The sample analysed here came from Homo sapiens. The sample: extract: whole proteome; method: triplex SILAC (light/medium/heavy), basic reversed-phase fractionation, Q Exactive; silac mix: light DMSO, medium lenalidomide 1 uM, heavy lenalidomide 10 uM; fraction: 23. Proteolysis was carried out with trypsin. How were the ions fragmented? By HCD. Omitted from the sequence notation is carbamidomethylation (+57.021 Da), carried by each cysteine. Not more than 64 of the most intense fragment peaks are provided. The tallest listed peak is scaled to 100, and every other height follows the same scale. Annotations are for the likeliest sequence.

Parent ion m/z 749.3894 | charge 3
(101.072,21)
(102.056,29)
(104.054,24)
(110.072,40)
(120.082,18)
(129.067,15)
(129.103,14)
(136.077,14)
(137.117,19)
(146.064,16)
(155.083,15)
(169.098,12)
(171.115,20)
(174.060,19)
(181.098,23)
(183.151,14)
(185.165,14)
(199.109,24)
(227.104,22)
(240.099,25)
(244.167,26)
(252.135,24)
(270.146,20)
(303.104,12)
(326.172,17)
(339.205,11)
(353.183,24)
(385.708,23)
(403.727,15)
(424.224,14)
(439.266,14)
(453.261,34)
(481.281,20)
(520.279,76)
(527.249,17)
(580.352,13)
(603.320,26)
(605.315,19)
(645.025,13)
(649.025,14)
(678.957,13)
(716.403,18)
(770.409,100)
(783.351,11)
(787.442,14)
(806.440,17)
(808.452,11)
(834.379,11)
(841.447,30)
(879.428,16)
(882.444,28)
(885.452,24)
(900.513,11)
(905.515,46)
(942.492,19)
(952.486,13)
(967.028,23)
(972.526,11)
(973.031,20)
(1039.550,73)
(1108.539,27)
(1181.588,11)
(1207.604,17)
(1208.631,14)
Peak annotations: Imm-E 102.056, Imm-M 104.054, y1-18 129.103, a1 146.064, b1 174.060, y2 244.167, internal-PTA-18 252.135, internal-PTA 270.146, b2 303.104, internal-VPE 326.172, internal-PPAS 353.183, y8^2 385.708, internal-PPASK 481.281, y11^2 520.279, internal-PATDAA 527.249, internal-PPASKV 580.352, y8 770.409, y16-18^2 787.442, y9 841.447, b8 882.444, y10 942.492, y20^2 972.526, y20^2+i 973.031, y11 1039.550, b10 1108.539, b11 1207.604
Call: [Acetyl]-MEPPASKVPEVPTAPATDAAPK (prob. 0.90)
Modifications: acetylation on the N-terminus | Calculated monoisotopic mass: 2245.1300 Da | Source protein: Septin-9 (SEPTIN9, Q9UHD8) | Position in protein: 165-186 | Taxon: Homo sapiens | Order not fixed by the main ion series: P3-V8, P9-E10, P15-A20, P21-K22